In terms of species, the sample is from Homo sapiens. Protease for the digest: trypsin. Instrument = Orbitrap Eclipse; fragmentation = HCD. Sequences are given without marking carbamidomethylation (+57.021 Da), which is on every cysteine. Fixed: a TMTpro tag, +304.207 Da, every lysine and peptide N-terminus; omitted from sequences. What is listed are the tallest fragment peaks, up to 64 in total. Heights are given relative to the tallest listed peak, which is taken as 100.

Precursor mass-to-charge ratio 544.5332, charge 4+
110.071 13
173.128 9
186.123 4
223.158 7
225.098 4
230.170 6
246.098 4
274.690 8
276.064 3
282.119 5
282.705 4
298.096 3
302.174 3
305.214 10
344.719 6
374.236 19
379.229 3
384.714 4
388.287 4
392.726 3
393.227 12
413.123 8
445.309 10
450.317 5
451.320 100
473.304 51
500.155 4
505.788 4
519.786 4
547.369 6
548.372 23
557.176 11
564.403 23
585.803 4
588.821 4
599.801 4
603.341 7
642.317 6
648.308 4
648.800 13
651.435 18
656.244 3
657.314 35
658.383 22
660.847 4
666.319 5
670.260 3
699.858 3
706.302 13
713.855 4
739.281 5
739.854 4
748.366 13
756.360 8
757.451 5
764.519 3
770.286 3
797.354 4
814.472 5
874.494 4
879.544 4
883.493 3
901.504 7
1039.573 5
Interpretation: S(+79.97)VANVGSHCDLSLK
Match confidence: 99%
Next best: none in contention
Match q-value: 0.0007 | Species: Homo sapiens | Precursor neutral mass: 2174.104 Da | Order not fixed by the main ion series: S1-A3, G6-S7
Peak assignments:
110.071 13 immonium H
173.128 9 unknown
186.123 4 unknown
223.158 7 unknown
225.098 4 int SH
230.170 6 unknown
246.098 4 unknown
274.690 8 unknown
276.064 3 int CD
282.119 5 int GSH
282.705 4 y2²⁺
298.096 3 int HC
302.174 3 unknown
305.214 10 intact tag
344.719 6 unknown
374.236 19 unknown
379.229 3 unknown
384.714 4 unknown
388.287 4 unknown
392.726 3 unknown
393.227 12 unknown
413.123 8 int HCD
445.309 10 unknown
450.317 5 unknown
451.320 100 y1
473.304 51 b2-H3PO4
500.155 4 int SHCD
505.788 4 unknown
519.786 4 b8-H3PO4²⁺
547.369 6 unknown
548.372 23 unknown
557.176 11 unknown
564.403 23 y2
585.803 4 unknown
588.821 4 y7²⁺
599.801 4 b9-H3PO4²⁺
603.341 7 unknown
642.317 6 b3
648.308 4 unknown
648.800 13 unknown
651.435 18 y3
656.244 3 unknown
657.314 35 b10-H3PO4²⁺
658.383 22 b4-H3PO4
660.847 4 y9²⁺
666.319 5 unknown
670.260 3 unknown
699.858 3 unknown
706.302 13 b10²⁺
713.855 4 b11-H3PO4²⁺
739.281 5 unknown
739.854 4 unknown
748.366 13 unknown
756.360 8 b4
757.451 5 b5-H3PO4
764.519 3 y4
770.286 3 unknown
797.354 4 b12-H2O²⁺
814.472 5 b6-H3PO4
874.494 4 unknown
879.544 4 y5
883.493 3 unknown
901.504 7 b7-H3PO4
1039.573 5 y6